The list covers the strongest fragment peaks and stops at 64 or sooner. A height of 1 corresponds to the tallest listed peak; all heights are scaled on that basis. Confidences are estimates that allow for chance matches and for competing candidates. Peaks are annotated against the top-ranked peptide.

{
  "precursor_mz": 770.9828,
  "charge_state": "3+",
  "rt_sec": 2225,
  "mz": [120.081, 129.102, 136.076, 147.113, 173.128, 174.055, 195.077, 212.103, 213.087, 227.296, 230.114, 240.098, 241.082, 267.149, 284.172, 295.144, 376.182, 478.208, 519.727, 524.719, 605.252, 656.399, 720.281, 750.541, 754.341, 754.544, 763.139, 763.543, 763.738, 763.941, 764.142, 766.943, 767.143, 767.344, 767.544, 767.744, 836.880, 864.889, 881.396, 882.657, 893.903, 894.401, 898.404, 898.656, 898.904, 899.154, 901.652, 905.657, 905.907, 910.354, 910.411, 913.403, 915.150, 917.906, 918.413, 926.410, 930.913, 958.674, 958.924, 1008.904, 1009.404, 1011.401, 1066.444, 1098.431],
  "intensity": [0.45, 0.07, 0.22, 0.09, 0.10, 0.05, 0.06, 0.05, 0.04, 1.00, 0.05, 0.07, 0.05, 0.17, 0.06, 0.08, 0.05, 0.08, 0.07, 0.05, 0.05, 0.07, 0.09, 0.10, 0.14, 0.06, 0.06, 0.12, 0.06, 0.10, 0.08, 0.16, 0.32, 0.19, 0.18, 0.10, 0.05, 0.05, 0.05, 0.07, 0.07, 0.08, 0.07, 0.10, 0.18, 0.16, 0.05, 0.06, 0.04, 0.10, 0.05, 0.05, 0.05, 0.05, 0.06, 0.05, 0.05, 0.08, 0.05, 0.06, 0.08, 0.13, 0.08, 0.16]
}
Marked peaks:
147.113: y1 +K
376.182: y3 +ND
605.252: y5 +ND
720.281: y6 +D
910.354: y7 +W[+3.9949]
1011.401: y8 +T
1098.431: y9 +S
1008.904: y17++
295.144: b2 +FF
1066.444: b9
129.102: y1-H2O
524.719: b9-H2O++
267.149: a2
120.081: imm. F
1009.404: y17++ iso1
Peptide call: FFTSHNGM[+15.9949]QFSTW[+3.9949]DNDNDK
Assignment confidence: very likely
PTMs: oxidation on M8 and oxidation to kynurenine on W13
Chemical formula: C99H135N27O36S
Calculated monoisotopic mass: 2309.9284 Da
Share of listed intensity explained: 25%
Bond coverage: 9 of 18
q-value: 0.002
From protein: Fibrinogen gamma chain (FGG, P02679)
Location: 329-347

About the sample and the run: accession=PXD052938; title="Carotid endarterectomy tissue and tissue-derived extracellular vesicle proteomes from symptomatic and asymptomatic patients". Sample from Homo sapiens. For digestion, trypsin was used. Acquisition details: instrument Orbitrap Exploris 480, fragmentation HCD.